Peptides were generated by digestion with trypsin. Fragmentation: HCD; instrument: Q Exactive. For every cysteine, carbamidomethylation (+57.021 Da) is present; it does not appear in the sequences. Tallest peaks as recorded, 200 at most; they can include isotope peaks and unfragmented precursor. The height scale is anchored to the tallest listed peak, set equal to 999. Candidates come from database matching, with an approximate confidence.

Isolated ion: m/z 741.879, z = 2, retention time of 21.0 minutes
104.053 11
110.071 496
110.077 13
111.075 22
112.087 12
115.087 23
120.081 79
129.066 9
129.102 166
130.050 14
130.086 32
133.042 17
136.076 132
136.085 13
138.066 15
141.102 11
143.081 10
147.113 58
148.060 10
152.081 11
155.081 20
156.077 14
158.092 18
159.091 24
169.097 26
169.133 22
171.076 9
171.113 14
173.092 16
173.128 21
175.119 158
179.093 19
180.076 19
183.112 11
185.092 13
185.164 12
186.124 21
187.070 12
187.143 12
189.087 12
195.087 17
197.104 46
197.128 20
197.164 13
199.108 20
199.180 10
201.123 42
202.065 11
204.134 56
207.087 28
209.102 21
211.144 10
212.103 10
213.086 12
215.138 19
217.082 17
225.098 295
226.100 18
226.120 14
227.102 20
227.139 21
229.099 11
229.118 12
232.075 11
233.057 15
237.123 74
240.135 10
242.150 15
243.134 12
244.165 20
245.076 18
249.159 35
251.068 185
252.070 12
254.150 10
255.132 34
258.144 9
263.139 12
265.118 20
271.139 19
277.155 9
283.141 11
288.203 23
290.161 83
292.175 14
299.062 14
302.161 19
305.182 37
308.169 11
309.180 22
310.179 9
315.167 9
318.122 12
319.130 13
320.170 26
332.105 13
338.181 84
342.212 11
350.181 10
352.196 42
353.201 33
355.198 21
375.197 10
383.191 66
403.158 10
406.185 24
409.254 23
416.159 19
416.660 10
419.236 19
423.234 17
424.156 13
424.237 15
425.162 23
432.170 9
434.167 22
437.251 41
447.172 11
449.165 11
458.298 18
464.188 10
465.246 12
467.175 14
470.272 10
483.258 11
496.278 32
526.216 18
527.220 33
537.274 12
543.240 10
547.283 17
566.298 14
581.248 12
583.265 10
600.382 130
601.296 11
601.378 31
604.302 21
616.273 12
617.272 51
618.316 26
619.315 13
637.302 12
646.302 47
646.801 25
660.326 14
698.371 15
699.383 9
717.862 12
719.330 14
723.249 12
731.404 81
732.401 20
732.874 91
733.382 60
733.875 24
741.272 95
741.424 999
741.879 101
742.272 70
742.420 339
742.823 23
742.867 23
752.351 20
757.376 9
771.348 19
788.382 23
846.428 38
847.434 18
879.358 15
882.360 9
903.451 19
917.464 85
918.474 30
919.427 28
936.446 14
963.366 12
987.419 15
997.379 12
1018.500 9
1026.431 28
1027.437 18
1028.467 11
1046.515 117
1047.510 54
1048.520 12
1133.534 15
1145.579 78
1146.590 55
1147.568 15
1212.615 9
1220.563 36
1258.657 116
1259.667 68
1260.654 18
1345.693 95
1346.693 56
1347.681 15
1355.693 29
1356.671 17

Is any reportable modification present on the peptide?
No modifications to list.

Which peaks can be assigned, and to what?
175.119 is y1+ +R, 375.197 is y3+ +AE, 547.283 is y5+ +AT, 618.316 is y6+ +A, 731.404 is y7+ +I, 846.428 is y8+ +D, 917.464 is y9+ +A, 1046.515 is y10+ +E, 1145.579 is y11+ +V, 1258.657 is y12+ +L, 1345.693 is y13+ +S, 225.098 is b2+ +HS, 338.181 is b3+ +L, 437.251 is b4+ +V, 566.298 is b5+ +E, 752.351 is b7+ +AD, 158.092 is y1-NH3+, 601.296 is y6-NH3+, 207.087 is b2-H2O+, 320.170 is b3-H2O+, 419.236 is b4-H2O+, 197.104 is a2+, 409.254 is a4+, 732.874 is precursor-H2O++, 741.879 is precursor++, 115.087 is int AA-CO, 143.081 is int AA, 155.081 is int AT-H2O, 173.092 is int AT, 173.128 is int SL-CO, 183.112 is int SL-H2O, 187.070 is int AD, 201.123 is int SL, 229.118 is int VE, 315.167 is int AATA, 110.071 is Imm-H, 112.087 is Imm-R-NH3, 111.075 is Imm-H M+1, 226.100 is b2+ M+1, 619.315 is y6+ M+1, 732.401 is y7+ M+1, 733.382 is precursor-H2O++ M+1, 847.434 is y8+ M+1, 918.474 is y9+ M+1, 1047.510 is y10+ M+1, 1048.520 is y10+ M+2, 1146.590 is y11+ M+1, 1259.667 is y12+ M+1, 1346.693 is y13+ M+1

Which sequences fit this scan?
HSLVEADIAATAER - firm

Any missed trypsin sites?
Zero.

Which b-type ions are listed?
b2, b3, b4, b5 and b7.

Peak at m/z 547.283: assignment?
That peak, m/z 547.283, is y5+: the last 5 residues (ATAER), charge 1+.

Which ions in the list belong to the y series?
y1, y3, y5, y6, y7, y8, y9, y10, y11, y12 and y13.